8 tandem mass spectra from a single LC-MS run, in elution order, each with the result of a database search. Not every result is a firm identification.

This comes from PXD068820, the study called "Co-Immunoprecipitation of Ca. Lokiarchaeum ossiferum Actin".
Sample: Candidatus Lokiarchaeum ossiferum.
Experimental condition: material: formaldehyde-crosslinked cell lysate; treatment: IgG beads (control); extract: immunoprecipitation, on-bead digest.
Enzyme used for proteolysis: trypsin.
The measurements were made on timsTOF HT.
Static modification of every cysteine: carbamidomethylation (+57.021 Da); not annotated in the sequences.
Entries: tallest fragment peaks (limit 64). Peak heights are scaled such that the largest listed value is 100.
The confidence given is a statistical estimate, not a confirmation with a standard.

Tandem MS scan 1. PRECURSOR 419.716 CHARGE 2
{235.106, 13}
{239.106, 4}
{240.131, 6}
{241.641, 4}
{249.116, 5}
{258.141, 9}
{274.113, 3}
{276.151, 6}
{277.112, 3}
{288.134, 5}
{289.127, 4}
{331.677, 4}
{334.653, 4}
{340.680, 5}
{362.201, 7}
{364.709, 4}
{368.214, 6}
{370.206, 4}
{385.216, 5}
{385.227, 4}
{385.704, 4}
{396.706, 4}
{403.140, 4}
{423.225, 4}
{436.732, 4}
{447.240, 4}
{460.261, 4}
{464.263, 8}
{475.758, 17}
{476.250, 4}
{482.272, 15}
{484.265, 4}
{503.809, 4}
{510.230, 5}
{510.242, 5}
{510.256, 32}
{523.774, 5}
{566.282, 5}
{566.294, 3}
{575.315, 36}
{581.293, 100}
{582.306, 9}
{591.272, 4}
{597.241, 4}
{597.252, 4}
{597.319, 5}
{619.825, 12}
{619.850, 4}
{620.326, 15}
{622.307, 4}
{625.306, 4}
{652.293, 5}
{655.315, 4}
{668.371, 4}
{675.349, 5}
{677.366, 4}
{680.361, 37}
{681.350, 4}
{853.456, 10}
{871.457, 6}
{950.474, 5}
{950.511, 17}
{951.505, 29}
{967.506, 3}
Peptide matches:
  GTVASFEK, 0.65
Ions assigned:
{235.106, 13} unknown
{239.106, 4} unknown
{240.131, 6} b3-H2O
{241.641, 4} unknown
{249.116, 5} unknown
{258.141, 9} b3
{274.113, 3} unknown
{276.151, 6} y2
{277.112, 3} unknown
{288.134, 5} unknown
{289.127, 4} unknown
{331.677, 4} y6-H2O(2+)
{334.653, 4} unknown
{340.680, 5} y6(2+)
{362.201, 7} unknown
{364.709, 4} unknown
{368.214, 6} unknown
{370.206, 4} unknown
{385.216, 5} unknown
{385.227, 4} unknown
{385.704, 4} unknown
{396.706, 4} unknown
{403.140, 4} unknown
{423.225, 4} y3
{436.732, 4} unknown
{447.240, 4} unknown
{460.261, 4} unknown
{464.263, 8} unknown
{475.758, 17} unknown
{476.250, 4} unknown
{482.272, 15} unknown
{484.265, 4} unknown
{503.809, 4} unknown
{510.230, 5} unknown
{510.242, 5} unknown
{510.256, 32} y4
{523.774, 5} unknown
{566.282, 5} unknown
{566.294, 3} unknown
{575.315, 36} unknown
{581.293, 100} y5
{582.306, 9} unknown
{591.272, 4} unknown
{597.241, 4} unknown
{597.252, 4} unknown
{597.319, 5} unknown
{619.825, 12} unknown
{619.850, 4} unknown
{620.326, 15} unknown
{622.307, 4} unknown
{625.306, 4} unknown
{652.293, 5} unknown
{655.315, 4} unknown
{668.371, 4} unknown
{675.349, 5} unknown
{677.366, 4} unknown
{680.361, 37} y6
{681.350, 4} unknown
{853.456, 10} unknown
{871.457, 6} unknown
{950.474, 5} unknown
{950.511, 17} unknown
{951.505, 29} unknown
{967.506, 3} unknown

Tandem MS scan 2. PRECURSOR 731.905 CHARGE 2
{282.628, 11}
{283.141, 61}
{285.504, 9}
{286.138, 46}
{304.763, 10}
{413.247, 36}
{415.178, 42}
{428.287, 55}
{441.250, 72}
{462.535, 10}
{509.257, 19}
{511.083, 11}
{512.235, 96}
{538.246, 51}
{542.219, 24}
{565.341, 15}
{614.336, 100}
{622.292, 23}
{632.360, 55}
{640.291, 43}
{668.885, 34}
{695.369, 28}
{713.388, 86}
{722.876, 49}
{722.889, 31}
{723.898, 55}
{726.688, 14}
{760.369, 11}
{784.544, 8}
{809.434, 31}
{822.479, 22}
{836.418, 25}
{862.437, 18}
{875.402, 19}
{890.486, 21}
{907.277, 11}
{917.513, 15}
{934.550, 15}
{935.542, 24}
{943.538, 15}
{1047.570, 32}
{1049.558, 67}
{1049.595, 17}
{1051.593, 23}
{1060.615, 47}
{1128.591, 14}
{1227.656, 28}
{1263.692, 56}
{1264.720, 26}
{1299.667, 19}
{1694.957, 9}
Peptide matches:
  QATIDLAANHPIAK, 0.90
Theoretical neutral mass: 1461.7940 Da; Intensity explained: 45%; Protein match: THUMP domain-containing protein (NEF87_002427, A0ABY6HRJ9); Residues: 94-107; Organism: Candidatus Lokiarchaeum; Stretches of unproven order: Q1-A2, T3-I4, L6-A7, A8-N9, P11-K14
Ions assigned:
{282.628, 11} unknown
{283.141, 61} b3-H2O
{285.504, 9} unknown
{286.138, 46} unknown
{304.763, 10} unknown
{413.247, 36} unknown
{415.178, 42} unknown
{428.287, 55} y4
{441.250, 72} unknown
{462.535, 10} unknown
{509.257, 19} b10-H2O(2+)
{511.083, 11} unknown
{512.235, 96} b5-NH3
{538.246, 51} unknown
{542.219, 24} unknown
{565.341, 15} y5
{614.336, 100} b12-H2O(2+)
{622.292, 23} unknown
{632.360, 55} y12(2+)
{640.291, 43} unknown
{668.885, 34} unknown
{695.369, 28} b7-H2O
{713.388, 86} b7
{722.876, 49} unknown
{722.889, 31} prec-H2O(2+)
{723.898, 55} unknown
{726.688, 14} unknown
{760.369, 11} unknown
{784.544, 8} unknown
{809.434, 31} unknown
{822.479, 22} unknown
{836.418, 25} unknown
{862.437, 18} unknown
{875.402, 19} unknown
{890.486, 21} unknown
{907.277, 11} unknown
{917.513, 15} y9-NH3
{934.550, 15} y9
{935.542, 24} unknown
{943.538, 15} unknown
{1047.570, 32} unknown
{1049.558, 67} y10
{1049.595, 17} unknown
{1051.593, 23} unknown
{1060.615, 47} unknown
{1128.591, 14} unknown
{1227.656, 28} b12-H2O
{1263.692, 56} y12
{1264.720, 26} unknown
{1299.667, 19} b13-NH3
{1694.957, 9} unknown

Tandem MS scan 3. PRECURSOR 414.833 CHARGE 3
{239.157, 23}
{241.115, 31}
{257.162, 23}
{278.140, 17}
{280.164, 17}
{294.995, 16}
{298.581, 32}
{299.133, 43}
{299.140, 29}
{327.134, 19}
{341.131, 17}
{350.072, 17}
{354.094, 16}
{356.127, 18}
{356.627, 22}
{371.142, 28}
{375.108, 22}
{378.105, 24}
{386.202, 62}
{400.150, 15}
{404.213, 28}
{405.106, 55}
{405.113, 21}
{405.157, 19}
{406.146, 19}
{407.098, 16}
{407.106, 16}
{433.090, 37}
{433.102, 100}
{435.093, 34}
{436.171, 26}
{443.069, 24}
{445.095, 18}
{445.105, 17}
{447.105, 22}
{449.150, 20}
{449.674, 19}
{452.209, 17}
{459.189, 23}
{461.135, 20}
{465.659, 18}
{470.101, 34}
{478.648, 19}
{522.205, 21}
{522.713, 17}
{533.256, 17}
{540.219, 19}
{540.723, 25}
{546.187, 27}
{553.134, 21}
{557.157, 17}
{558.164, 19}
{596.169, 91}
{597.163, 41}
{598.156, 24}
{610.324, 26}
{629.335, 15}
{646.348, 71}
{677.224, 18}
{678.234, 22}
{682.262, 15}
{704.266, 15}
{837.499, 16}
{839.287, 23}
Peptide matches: no confident match

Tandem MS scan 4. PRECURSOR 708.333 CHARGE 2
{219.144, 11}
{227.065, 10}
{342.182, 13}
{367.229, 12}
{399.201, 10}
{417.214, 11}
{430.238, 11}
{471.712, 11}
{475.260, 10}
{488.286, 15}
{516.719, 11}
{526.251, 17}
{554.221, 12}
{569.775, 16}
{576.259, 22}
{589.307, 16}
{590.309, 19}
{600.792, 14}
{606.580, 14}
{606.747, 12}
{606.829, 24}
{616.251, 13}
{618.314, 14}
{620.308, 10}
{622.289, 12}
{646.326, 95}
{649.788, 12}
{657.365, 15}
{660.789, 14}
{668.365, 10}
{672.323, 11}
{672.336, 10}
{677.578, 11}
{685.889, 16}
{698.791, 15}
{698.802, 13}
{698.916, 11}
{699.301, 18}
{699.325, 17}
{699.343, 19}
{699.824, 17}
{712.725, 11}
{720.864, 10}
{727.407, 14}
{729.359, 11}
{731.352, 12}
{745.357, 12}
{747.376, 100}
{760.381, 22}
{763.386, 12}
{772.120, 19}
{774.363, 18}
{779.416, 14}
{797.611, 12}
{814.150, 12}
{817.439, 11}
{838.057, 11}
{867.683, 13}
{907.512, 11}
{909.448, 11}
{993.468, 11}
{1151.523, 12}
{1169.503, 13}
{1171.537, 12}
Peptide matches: unknown

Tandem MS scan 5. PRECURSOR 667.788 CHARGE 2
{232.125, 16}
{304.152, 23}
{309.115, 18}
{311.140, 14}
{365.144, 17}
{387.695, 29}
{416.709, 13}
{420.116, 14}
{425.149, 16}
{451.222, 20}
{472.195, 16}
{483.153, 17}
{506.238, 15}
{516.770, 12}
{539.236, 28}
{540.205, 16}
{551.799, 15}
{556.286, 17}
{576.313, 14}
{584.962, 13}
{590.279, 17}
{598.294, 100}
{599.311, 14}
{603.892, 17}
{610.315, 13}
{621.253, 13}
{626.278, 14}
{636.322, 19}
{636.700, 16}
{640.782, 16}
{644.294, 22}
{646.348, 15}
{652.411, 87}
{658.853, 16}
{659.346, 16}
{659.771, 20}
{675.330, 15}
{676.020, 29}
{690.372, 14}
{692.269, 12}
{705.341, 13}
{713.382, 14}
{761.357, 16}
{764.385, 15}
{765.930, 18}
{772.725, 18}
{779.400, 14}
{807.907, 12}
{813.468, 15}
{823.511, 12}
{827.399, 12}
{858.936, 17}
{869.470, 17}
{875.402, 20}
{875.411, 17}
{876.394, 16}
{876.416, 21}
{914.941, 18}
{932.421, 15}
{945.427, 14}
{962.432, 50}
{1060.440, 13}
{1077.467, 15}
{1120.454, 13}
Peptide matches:
  EGADSNYFFER, 0.95
Theoretical neutral mass: 1333.5575 Da; Intensity explained: 23%; Protein match: Glutamyl-tRNA(Gln) amidotransferase subunit E (gatE, A0ABY6HRA0); Residues: 368-378; Organism: Candidatus Lokiarchaeum; Stretches of unproven order: E1-A3, F9-R11
Ions assigned:
{232.125, 16} unknown
{304.152, 23} unknown
{309.115, 18} unknown
{311.140, 14} unknown
{365.144, 17} int. SNY
{387.695, 29} unknown
{416.709, 13} unknown
{420.116, 14} unknown
{425.149, 16} unknown
{451.222, 20} y3
{472.195, 16} unknown
{483.153, 17} unknown
{506.238, 15} unknown
{516.770, 12} unknown
{539.236, 28} y8(2+)
{540.205, 16} unknown
{551.799, 15} unknown
{556.286, 17} unknown
{576.313, 14} unknown
{584.962, 13} unknown
{590.279, 17} unknown
{598.294, 100} y4
{599.311, 14} unknown
{603.892, 17} unknown
{610.315, 13} unknown
{621.253, 13} unknown
{626.278, 14} unknown
{636.322, 19} unknown
{636.700, 16} unknown
{640.782, 16} unknown
{644.294, 22} unknown
{646.348, 15} unknown
{652.411, 87} unknown
{658.853, 16} unknown
{659.346, 16} unknown
{659.771, 20} unknown
{675.330, 15} unknown
{676.020, 29} unknown
{690.372, 14} unknown
{692.269, 12} unknown
{705.341, 13} unknown
{713.382, 14} unknown
{761.357, 16} y5
{764.385, 15} unknown
{765.930, 18} unknown
{772.725, 18} unknown
{779.400, 14} unknown
{807.907, 12} unknown
{813.468, 15} unknown
{823.511, 12} unknown
{827.399, 12} unknown
{858.936, 17} unknown
{869.470, 17} unknown
{875.402, 20} y6
{875.411, 17} unknown
{876.394, 16} unknown
{876.416, 21} unknown
{914.941, 18} unknown
{932.421, 15} unknown
{945.427, 14} unknown
{962.432, 50} y7
{1060.440, 13} y8-NH3
{1077.467, 15} y8
{1120.454, 13} unknown

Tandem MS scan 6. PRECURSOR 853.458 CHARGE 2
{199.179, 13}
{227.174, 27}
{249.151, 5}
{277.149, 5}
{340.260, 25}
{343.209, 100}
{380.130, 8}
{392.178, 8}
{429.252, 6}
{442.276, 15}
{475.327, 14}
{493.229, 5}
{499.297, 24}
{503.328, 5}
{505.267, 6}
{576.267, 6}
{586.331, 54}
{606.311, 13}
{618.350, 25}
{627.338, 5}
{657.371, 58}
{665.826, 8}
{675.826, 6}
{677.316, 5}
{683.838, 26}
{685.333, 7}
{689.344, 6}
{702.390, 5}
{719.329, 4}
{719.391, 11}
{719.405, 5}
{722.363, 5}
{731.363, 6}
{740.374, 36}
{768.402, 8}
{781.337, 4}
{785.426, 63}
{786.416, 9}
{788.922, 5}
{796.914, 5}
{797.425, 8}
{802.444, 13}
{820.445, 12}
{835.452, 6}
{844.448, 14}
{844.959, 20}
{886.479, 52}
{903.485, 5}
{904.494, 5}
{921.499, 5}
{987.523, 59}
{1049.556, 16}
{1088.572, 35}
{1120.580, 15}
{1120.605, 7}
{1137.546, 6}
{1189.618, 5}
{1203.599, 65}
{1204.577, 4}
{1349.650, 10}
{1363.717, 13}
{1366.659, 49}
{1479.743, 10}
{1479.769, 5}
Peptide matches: not identified

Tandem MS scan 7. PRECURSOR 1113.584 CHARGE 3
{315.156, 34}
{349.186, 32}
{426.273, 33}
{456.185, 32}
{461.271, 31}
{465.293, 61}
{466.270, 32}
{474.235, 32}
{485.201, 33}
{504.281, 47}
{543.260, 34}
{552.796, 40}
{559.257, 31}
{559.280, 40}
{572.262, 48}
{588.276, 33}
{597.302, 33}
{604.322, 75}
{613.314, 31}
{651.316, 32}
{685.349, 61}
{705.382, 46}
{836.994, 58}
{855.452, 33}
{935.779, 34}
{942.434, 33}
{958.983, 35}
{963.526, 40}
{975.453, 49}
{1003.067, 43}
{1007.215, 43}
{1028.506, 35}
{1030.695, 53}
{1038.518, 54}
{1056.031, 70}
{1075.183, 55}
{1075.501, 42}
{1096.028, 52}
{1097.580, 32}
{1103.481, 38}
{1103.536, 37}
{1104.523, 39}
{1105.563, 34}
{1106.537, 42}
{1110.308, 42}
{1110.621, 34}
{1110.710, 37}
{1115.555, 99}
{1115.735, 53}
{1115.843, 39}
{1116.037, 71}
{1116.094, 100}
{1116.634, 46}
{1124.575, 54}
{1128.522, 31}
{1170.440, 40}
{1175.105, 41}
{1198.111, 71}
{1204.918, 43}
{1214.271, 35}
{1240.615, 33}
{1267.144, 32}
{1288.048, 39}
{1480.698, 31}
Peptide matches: unidentified

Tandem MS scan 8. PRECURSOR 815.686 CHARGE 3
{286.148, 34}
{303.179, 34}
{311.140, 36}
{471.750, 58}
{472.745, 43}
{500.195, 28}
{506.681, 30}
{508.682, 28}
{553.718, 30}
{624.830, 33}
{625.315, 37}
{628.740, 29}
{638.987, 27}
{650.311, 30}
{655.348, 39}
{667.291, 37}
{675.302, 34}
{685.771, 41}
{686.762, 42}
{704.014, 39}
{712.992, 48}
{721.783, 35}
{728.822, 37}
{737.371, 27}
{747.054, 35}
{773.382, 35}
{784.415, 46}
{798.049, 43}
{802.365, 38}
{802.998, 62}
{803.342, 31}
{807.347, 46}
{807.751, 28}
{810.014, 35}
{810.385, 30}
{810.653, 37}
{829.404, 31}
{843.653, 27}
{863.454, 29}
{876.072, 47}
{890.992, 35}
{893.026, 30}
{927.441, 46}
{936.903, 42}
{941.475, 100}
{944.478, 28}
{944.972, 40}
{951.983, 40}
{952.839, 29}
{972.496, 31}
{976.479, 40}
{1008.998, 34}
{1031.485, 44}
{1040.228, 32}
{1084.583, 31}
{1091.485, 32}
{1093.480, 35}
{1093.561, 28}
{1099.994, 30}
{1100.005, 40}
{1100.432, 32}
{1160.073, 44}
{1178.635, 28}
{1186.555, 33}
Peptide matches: not identified